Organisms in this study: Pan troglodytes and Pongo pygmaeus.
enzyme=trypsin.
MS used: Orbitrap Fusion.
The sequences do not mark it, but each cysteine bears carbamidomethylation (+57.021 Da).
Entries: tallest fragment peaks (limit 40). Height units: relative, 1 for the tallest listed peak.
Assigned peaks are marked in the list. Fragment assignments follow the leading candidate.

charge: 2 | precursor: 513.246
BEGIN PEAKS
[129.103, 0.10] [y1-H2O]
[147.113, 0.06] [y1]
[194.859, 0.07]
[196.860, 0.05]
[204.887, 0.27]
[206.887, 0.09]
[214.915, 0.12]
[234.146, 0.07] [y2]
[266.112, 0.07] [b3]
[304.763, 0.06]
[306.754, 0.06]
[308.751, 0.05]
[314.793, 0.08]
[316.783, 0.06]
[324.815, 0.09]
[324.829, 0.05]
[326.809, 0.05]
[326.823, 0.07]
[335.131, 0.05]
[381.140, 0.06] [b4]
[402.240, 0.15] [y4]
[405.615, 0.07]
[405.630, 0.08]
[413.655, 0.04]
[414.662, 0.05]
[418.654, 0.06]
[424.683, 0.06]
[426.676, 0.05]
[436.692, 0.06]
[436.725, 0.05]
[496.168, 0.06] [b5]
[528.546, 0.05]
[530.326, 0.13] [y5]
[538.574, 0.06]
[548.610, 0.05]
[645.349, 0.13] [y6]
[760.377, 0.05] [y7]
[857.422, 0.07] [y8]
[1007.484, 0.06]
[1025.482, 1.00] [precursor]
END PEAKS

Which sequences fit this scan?
[-17.0265]-QGPDDKPASK [high]

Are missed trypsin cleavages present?
None.

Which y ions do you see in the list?
y1, y2, y4, y5, y6, y7 and y8.

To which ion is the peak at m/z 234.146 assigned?
m/z 234.146 is assigned as y2, that is, the last 2 residues (SK), charge 1+.

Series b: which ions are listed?
b3, b4 and b5.